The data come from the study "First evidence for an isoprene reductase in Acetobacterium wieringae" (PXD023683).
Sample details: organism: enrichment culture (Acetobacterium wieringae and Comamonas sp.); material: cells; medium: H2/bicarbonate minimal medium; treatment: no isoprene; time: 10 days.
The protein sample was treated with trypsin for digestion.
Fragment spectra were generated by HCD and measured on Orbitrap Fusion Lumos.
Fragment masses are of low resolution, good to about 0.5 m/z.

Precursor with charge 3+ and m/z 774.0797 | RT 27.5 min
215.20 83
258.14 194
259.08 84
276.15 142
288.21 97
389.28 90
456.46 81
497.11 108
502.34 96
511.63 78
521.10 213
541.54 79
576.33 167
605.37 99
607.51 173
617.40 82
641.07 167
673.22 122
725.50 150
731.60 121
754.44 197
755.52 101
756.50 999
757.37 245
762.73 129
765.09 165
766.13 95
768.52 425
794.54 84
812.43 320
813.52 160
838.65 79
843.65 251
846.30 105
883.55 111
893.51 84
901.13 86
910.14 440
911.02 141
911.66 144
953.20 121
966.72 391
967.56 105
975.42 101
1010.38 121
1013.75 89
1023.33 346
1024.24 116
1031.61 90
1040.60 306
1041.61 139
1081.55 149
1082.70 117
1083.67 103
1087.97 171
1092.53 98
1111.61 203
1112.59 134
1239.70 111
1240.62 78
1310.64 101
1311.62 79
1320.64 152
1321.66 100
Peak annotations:
y2	276.15
y3	389.28
y4	502.34
y5	617.40
y6	754.44
y9	1081.55
y10++	605.37
y11++	641.07
b7	812.43
b8++	456.46
b9	1040.60
b10	1111.61
b11	1239.70
b12	1310.64
b16++	910.14
b17++	966.72
b18++	1023.33
y2-H2O	258.14
y15-H2O++	838.65
b8-H2O	893.51
b15-H2O++	843.65
b16-H2O++	901.13
a2	215.20
a8	883.55
y6 13C	755.52
b7 13C	813.52
b9 13C	1041.61
y9 13C	1082.70
b10 13C	1112.59
b11 13C	1240.62
b12 13C	1311.62
Proposed peptides:
  EIIRDANVEAQAQKHDIIEK - 99%
Chemical formula: C99H166N30O34 | Theoretical neutral mass: 2319.2183 Da | Mass error: -0.4 ppm | Matched intensity: 49% | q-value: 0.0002 | Order taken from the database: E1-N7, Q13-K14, E19-K20